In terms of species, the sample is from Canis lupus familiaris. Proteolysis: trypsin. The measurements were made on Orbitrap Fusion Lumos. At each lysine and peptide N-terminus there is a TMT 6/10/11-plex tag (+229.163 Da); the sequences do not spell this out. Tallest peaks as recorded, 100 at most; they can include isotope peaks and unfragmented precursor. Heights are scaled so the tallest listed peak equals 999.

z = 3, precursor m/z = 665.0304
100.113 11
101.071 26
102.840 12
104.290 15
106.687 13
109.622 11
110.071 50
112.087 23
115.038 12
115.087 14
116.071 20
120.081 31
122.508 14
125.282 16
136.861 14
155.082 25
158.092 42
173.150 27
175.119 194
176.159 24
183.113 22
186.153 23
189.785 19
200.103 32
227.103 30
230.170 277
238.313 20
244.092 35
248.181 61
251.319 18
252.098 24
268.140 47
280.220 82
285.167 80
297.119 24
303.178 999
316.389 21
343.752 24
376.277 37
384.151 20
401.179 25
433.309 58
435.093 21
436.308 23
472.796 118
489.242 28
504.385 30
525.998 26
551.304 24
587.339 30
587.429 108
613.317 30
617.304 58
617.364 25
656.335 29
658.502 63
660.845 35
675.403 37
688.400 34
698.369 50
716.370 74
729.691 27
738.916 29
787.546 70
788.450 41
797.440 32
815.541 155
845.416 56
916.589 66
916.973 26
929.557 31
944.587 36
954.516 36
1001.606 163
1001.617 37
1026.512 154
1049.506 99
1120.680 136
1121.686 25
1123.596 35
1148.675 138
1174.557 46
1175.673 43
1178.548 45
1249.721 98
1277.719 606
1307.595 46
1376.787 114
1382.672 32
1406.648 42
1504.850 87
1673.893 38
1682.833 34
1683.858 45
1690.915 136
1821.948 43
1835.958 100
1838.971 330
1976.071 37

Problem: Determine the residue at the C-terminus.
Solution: Arginine (R).

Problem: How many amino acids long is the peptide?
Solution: Residues: 13.

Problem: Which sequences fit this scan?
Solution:
1. KVEEGFEVQADQR (confidence 99%)

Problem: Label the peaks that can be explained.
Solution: {"101.07": "imm Q", "112.09": "imm R-NH3", "120.08": "imm F", "158.09": "y1-NH3", "175.12": "y1", "200.10": "QA internal", "230.17": "intact tag", "244.09": "DQ internal", "285.17": "y2-H2O", "303.18": "y2", "343.75": "b2 2+", "401.18": "y3-NH3", "472.80": "b4 2+", "489.24": "y4", "587.43": "b1", "617.30": "y5", "658.50": "a2", "698.37": "y6-H2O", "716.37": "y6", "787.55": "a3", "788.45": "b10 2+", "815.54": "b3", "845.42": "y7", "916.59": "a4", "944.59": "b4", "1001.61": "b5", "1049.51": "y9", "1120.68": "a6", "1121.69": "a6 isotope", "1148.68": "b6", "1178.55": "y10", "1249.72": "a7", "1277.72": "b7", "1307.60": "y11", "1376.79": "b8", "1406.65": "y12", "1504.85": "b9", "1673.89": "b11-NH3", "1690.92": "b11"}